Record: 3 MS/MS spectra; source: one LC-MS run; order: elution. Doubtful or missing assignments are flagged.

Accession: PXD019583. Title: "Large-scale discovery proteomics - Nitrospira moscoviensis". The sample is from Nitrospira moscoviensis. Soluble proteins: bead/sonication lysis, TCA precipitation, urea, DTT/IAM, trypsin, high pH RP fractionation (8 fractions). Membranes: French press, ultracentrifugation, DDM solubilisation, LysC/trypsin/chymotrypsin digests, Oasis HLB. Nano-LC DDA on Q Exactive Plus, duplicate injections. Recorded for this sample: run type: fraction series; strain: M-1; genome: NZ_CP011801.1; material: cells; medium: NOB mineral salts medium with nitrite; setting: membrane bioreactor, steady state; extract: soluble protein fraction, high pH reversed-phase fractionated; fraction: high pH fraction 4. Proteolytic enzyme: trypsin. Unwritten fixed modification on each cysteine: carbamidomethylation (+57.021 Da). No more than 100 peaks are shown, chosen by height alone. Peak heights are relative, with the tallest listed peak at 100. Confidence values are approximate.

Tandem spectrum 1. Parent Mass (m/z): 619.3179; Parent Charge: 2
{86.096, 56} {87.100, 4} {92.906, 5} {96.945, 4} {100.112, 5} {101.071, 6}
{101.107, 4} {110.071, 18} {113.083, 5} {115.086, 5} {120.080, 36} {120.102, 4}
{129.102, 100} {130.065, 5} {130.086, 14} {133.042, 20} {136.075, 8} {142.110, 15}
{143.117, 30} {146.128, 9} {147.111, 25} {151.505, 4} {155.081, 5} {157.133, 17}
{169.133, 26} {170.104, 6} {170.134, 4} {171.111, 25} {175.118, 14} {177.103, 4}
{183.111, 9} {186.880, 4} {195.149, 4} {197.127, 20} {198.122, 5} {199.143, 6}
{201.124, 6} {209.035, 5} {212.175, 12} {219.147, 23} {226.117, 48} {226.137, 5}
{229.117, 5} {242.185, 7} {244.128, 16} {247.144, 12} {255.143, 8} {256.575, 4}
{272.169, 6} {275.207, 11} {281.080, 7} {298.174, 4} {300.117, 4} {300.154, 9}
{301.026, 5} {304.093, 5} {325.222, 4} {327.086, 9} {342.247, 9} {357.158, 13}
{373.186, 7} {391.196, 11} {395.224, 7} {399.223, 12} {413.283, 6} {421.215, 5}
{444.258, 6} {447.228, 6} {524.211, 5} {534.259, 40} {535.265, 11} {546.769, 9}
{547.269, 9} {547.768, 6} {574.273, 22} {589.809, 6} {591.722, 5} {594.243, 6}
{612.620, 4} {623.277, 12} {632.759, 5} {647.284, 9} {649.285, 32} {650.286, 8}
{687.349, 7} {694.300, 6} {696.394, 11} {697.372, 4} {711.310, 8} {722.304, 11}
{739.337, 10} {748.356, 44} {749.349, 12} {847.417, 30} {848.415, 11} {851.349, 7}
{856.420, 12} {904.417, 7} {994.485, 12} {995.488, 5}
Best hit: no confident match
Several fragments fit a peptide of similar m/z: GSVFVVDSGNTR, 2+, precursor 619.31. Ions: y1 (175.12) | b3 (244.13) | b4 (391.20) | y4 (447.23) | y5 (534.26) | y7 (748.36) | b9 (848.42)

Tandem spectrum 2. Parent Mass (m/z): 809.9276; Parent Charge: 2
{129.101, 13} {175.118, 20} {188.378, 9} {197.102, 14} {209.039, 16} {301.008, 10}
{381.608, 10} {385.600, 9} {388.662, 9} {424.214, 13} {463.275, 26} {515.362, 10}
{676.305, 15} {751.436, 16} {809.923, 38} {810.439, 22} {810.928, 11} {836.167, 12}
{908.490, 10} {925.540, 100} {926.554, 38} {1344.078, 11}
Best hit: no confident match

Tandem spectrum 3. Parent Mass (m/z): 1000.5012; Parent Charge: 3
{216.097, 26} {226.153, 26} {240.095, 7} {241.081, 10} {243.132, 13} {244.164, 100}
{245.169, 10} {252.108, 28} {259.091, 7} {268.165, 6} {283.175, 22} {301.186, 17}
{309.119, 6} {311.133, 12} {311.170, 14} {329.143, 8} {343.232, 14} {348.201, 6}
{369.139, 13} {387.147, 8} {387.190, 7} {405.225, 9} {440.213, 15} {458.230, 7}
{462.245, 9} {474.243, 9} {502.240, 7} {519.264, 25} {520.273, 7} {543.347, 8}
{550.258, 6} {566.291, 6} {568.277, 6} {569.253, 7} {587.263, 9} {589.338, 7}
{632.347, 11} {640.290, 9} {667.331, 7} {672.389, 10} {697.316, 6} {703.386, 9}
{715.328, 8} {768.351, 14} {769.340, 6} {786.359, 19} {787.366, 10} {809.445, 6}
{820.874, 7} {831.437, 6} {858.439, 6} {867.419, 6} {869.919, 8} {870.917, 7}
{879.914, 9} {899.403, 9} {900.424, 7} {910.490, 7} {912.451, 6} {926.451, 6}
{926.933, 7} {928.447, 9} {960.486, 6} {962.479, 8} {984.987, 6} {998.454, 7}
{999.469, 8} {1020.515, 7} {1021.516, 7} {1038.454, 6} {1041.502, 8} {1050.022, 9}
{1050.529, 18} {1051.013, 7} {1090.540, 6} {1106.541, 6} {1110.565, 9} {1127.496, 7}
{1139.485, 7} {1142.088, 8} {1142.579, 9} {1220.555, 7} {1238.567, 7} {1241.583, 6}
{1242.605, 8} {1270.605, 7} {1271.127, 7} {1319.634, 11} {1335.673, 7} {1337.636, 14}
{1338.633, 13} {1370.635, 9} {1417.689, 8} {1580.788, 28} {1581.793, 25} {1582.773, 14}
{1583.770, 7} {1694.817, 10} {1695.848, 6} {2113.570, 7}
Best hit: no reliable match
Several fragments fit a peptide of similar m/z: AGSLEEQAIGPIHNPIEMAETHETVVPK, 3+, precursor 999.83. Ions: b3 (216.10) | y2 (244.16) | y3 (343.23) | y5 (543.35) | b6 (587.26) | y6 (672.39) | b7 (715.33) | b8 (786.36)